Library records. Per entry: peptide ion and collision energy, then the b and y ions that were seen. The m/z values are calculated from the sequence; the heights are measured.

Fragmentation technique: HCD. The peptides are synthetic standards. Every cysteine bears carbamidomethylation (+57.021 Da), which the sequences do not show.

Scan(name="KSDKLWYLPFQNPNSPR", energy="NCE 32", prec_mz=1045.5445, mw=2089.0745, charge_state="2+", productMz=np.array([1056.522, 1332.670, 1169.606, 1518.749, 1034.567, 459.256, 572.340, 921.483, 758.420, 570.299, 331.161, 1631.833, 684.342, 272.172, 812.401, 959.469, 359.204, 880.468, 216.134, 981.497, 175.119, 1406.747, 473.247, 1131.620, 1759.928, 1278.688, 528.765]), abundance=np.array([999, 367, 332, 325, 300, 201, 162, 143, 121, 111, 100, 96, 73, 57, 43, 35, 25, 20, 16, 15, 15, 11, 10, 9, 8, 8, 6]), assignment=["y9", "y11", "y10", "y12", "b8", "b4", "b5", "b7", "b6", "y5", "b3", "y13", "y6", "y2", "y7", "y8", "y3", "y14(2+)", "b2", "y16(2+)", "y1", "b11", "y4", "b9", "y14", "b10", "y9(2+)"])

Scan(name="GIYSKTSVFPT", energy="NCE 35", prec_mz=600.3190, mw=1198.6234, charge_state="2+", productMz=np.array([217.118, 650.351, 364.187, 171.113, 334.176, 421.208, 836.451, 737.383, 866.462, 549.303, 983.520, 779.430, 120.066, 1029.525, 515.266]), abundance=np.array([999, 62, 59, 52, 39, 26, 25, 20, 20, 19, 16, 13, 8, 7, 3]), assignment=["y2", "b6", "y3", "b2", "b3", "b4", "b8", "b7", "y8", "b5", "b9", "y7", "y1", "y9", "y9(2+)"])

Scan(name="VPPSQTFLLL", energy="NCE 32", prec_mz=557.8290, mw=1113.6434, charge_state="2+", productMz=np.array([870.472, 757.388, 132.102, 245.186, 983.556, 197.128, 610.320]), abundance=np.array([999, 594, 410, 258, 205, 180, 150]), assignment=["b8", "b7", "y1", "y2", "b9", "b2", "b6"])

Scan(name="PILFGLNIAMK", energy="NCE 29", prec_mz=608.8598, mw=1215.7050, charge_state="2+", productMz=np.array([1006.575, 211.144, 893.491, 746.423, 324.228, 1119.659, 576.317, 147.113, 349.190, 278.153, 471.297, 689.401, 462.274]), abundance=np.array([999, 879, 667, 417, 234, 145, 106, 93, 84, 76, 40, 26, 21]), assignment=["y9", "b2", "y8", "y7", "b3", "y10", "y5", "y1", "y3", "y2", "b4", "y6", "y4"])

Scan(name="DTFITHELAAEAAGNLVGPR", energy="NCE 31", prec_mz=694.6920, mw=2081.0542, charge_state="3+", productMz=np.array([712.410, 783.447, 854.484, 329.193, 428.262, 1028.505, 957.468, 1099.542, 655.389, 844.384, 983.527, 1228.584, 614.796, 550.275, 514.756, 541.346, 175.119, 1054.564, 827.907, 272.172, 650.314, 1299.622, 217.082, 715.341, 364.150, 1125.601, 479.237, 477.234, 328.198, 427.746]), abundance=np.array([999, 641, 465, 464, 393, 384, 288, 288, 184, 180, 174, 168, 157, 127, 118, 110, 91, 86, 81, 80, 69, 57, 55, 53, 44, 31, 30, 27, 23, 17]), assignment=["y7", "y8", "y9", "y3", "y4", "b9", "b8", "b10", "y6", "b7", "y10", "b11", "b11(2+)", "b10(2+)", "b9(2+)", "y5", "y1", "y11", "b16(2+)", "y2", "b12(2+)", "b12", "b2", "b6", "b3", "y12", "b8(2+)", "b4", "y6(2+)", "y9(2+)"])

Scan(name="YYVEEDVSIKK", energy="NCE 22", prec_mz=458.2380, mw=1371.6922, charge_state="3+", productMz=np.array([523.790, 605.322, 327.134, 474.256, 475.324, 287.700, 818.462, 799.314, 947.504, 147.113, 426.202, 409.735, 574.392, 689.419, 275.208, 345.213, 388.292, 238.166, 555.245, 684.288, 898.383, 194.650, 1046.573]), abundance=np.array([999, 287, 189, 124, 89, 70, 52, 37, 35, 24, 23, 23, 21, 19, 16, 16, 15, 15, 13, 5, 2, 1, 1]), assignment=["y9(2+)", "y10(2+)", "b2", "y8(2+)", "y4", "y5(2+)", "y7", "b6", "y8", "y1", "b3", "y7(2+)", "y5", "y6", "y2", "y6(2+)", "y3", "y4(2+)", "b4", "b5", "b7", "y3(2+)", "y9"])

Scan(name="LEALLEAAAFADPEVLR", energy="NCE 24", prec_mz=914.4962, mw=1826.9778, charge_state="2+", productMz=np.array([946.499, 1017.536, 799.431, 613.367, 728.394, 1088.573, 882.493, 811.456, 1159.611, 1288.653, 740.419, 1029.562, 427.255, 669.382, 540.339, 1100.599, 314.171, 1401.737, 1215.626, 288.203, 793.433, 175.119, 243.134, 387.271, 757.914, 701.372, 1514.821, 1540.789, 516.314, 1441.721, 1585.858]), abundance=np.array([999, 857, 762, 625, 605, 564, 531, 503, 429, 357, 336, 315, 280, 243, 214, 205, 200, 145, 129, 103, 69, 57, 50, 37, 23, 20, 16, 15, 8, 6, 6]), assignment=["y8", "y9", "y7", "y5", "y6", "y10", "b9", "b8", "y11", "y12", "b7", "b10", "b4", "b6", "b5", "b11", "b3", "y13", "b12", "y2", "y15(2+)", "y1", "b2", "y3", "y14(2+)", "y13(2+)", "y14", "b15", "y4", "b14", "y15"])

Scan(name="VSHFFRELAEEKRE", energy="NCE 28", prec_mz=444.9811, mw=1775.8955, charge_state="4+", productMz=np.array([559.950, 530.939, 727.375, 485.253, 281.153, 653.841, 436.230, 432.257, 608.809, 544.288, 187.108, 561.299, 508.769, 148.060, 304.162, 690.342, 216.632, 324.167, 761.379, 452.227, 437.735, 381.193, 502.256, 673.330, 387.207, 345.674, 387.706, 363.194, 795.905, 471.235]), abundance=np.array([999, 666, 298, 174, 112, 94, 75, 67, 55, 55, 49, 41, 35, 30, 24, 23, 22, 21, 21, 20, 15, 13, 9, 7, 7, 5, 5, 4, 4, 3]), assignment=["y13(3+)", "y12(3+)", "y11(2+)", "y11(3+)", "y4(2+)", "y10(2+)", "y10(3+)", "y3", "b10(2+)", "b9(2+)", "b2", "y4", "b8(2+)", "y1", "y2", "y5", "y3(2+)", "b3", "y6", "b7(2+)", "y7(2+)", "y6(2+)", "y8(2+)", "b11(2+)", "y9(3+)", "y5(2+)", "b6(2+)", "b9(3+)", "y12(2+)", "b4"])

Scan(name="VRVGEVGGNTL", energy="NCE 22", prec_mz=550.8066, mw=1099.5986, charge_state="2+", productMz=np.array([485.259, 868.464, 640.378, 233.150, 969.511, 541.309, 132.102, 434.735, 256.177, 845.436, 697.399, 461.235, 754.421, 560.304, 355.245, 404.214, 347.193, 412.267]), abundance=np.array([999, 353, 248, 234, 148, 138, 130, 121, 104, 93, 89, 83, 81, 70, 17, 17, 17, 12]), assignment=["b10(2+)", "b9", "b6", "y2", "b10", "b5", "y1", "b9(2+)", "b2", "y9", "b7", "y5", "b8", "y6", "b3", "y4", "y3", "b4"])

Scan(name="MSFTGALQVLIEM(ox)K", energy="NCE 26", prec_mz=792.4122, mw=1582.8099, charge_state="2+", productMz=np.array([1117.629, 989.570, 876.486, 423.191, 536.275, 1218.676, 649.359, 748.427, 1060.607, 683.376, 294.148, 467.196, 219.080, 935.466, 366.148, 595.254, 1048.550, 1365.745, 609.842, 836.397, 708.339, 147.113, 1161.634, 1452.777, 524.217, 726.892, 495.289, 1290.676]), abundance=np.array([999, 785, 683, 620, 576, 567, 557, 509, 313, 282, 269, 230, 216, 159, 155, 148, 142, 120, 117, 115, 110, 100, 68, 68, 65, 55, 15, 15]), assignment=["y10", "y8", "y7", "y3", "y4", "y11", "y5", "y6", "y9", "y12(2+)", "y2", "b4", "b2", "b9", "b3", "b6", "b10", "y12", "y11(2+)", "b8", "b7", "y1", "b11", "y13", "b5", "y13(2+)", "y8(2+)", "b12"])